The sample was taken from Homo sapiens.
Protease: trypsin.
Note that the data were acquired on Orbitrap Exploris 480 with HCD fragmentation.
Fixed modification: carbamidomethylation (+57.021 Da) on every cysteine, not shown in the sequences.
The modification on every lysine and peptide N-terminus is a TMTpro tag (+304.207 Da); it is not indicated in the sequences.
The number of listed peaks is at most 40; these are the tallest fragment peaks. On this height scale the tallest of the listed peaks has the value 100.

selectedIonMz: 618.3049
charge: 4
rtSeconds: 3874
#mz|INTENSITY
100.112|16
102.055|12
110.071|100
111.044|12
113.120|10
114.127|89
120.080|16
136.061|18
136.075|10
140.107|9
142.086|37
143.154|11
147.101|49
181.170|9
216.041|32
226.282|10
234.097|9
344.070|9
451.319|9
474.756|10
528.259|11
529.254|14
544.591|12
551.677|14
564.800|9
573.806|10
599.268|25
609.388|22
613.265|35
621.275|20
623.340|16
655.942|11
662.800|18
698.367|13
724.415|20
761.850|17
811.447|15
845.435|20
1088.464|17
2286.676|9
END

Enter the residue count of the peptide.
Length: 15 residues.

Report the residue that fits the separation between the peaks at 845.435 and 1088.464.
The residue matching the gap of 243.029 is tyrosine (Y) with phosphorylation, residue mass 243.030.

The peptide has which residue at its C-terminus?
K, lysine.

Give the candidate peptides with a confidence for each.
{"YTEFY[+79.9663]HVPTHSDASK": "firm, 99%"}

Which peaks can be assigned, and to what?
451.319,y1+
609.388,y3+
724.415,y4+
811.447,y5+
474.756,y6++
573.806,y8++
623.340,y9++
698.367,b3+
845.435,b4+
1088.464,b5+
613.265,b6++
662.800,b7++
761.850,b9++
621.275,b12+++
564.800,y8-H2O++
102.055,imm. E
110.071,imm. H
120.080,imm. F
136.075,imm. Y
216.041,imm. Y(ph)

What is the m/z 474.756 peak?
Peak m/z 474.756 -> y6++: the last 6 residues (HSDASK), charge 2+.

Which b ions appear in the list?
b3, b4, b5, b6, b7, b9 and b12.

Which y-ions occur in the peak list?
y1, y3, y4, y5, y6, y8 and y9.

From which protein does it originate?
PDZ and LIM domain protein 5 (PDLIM5, Q96HC4), residues 247 to 261.